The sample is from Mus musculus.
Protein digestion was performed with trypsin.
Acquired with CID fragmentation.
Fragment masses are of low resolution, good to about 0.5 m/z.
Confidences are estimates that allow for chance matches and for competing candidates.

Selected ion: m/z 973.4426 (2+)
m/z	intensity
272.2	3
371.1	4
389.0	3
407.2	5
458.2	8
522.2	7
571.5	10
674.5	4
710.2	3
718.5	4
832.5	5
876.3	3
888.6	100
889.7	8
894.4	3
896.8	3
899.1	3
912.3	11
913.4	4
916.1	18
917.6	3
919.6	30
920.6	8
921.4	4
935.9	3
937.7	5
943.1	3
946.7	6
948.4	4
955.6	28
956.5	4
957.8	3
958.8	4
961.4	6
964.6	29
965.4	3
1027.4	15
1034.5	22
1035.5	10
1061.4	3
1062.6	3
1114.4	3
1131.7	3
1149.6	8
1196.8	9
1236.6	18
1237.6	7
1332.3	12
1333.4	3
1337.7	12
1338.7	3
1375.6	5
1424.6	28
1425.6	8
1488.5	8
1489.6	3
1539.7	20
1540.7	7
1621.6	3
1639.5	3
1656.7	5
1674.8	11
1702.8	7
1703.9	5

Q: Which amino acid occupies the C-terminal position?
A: Arginine, i.e. R.

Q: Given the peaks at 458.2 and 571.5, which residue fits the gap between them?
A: For a gap of 113.3, the match is leucine or isoleucine (L/I), with residue mass 113.1.

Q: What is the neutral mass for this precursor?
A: 1944.871 Da, found by subtracting 1.00728 from the m/z and multiplying the difference by 2.

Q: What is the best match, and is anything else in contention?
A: DKYDSTSDDSNFLSVPR 0.99

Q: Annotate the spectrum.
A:
y2 272.2
y3 371.1
b3-H2O 389.0
b3 407.2
y4 458.2
b4 522.2
y5 571.5
b6 710.2
y6 718.5
y7 832.5
b8-H2O 894.4
b8 912.3
b8 isotope 913.4
y16²⁺ 916.1
y8 919.6
y8 isotope 920.6
parent-H2O²⁺ 964.6
b9 1027.4
y9 1034.5
y9 isotope 1035.5
b10 1114.4
y10 1149.6
y11 1236.6
y11 isotope 1237.6
y12 1337.7
y12 isotope 1338.7
b12 1375.6
y13 1424.6
y13 isotope 1425.6
b13 1488.5
b13 isotope 1489.6
y14 1539.7
y14 isotope 1540.7
b15-H2O 1656.7
b15 1674.8
y15 1702.8
y15 isotope 1703.9

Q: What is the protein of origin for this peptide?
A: Isthmin-1 (Ism1, A2ATD1), residues 168 to 184.

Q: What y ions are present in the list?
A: y2, y3, y4, y5, y6, y7, y8, y9, y10, y11, y12, y13, y14, y15 and y16.

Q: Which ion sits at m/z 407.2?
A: That peak, m/z 407.2, is b3: the first 3 residues (DKY), charge 1+.

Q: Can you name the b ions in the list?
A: b3, b4, b6, b8, b9, b10, b12, b13 and b15.